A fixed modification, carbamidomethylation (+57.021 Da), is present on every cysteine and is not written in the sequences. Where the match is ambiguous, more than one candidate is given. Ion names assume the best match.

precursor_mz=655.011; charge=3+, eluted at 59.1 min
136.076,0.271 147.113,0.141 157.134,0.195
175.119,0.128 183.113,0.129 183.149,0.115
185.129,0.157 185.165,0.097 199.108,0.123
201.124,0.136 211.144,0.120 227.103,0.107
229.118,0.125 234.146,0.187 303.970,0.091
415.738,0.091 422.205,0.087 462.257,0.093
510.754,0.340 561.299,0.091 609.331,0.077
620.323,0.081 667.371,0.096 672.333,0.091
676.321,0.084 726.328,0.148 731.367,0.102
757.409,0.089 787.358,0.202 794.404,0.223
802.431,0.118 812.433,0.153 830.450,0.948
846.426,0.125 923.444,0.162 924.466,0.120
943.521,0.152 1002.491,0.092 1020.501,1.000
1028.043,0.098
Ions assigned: 147.113 (y1 +K), 234.146 (y2 +S), 462.257 (y4 +ID), 609.331 (y5 +F), 794.404 (y7 +GQ), 923.444 (y8 +E), 1020.501 (y9 +P), 510.754 (y9²⁺), 830.450 (b8), 943.521 (b9 +I), 1002.491 (y9-H2O), 812.433 (b8-H2O), 157.134 (internal AI-CO), 183.149 (internal IP-CO), 185.129 (internal AI), 199.108 (internal PE-CO), 201.124 (internal ID-CO), 211.144 (internal IP), 227.103 (internal PE), 229.118 (internal ID), 672.333 (internal PEGQFI), 136.076 (imm Y)
Best match: YKVLN(-17.03)ASAIPEGQFIDSK
Assignment confidence: 0.35

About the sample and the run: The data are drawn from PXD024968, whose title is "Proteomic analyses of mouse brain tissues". The specimen is from Mus musculus. Protease: trypsin. Fragmentation was carried out by HCD, with Q Exactive HF as the instrument.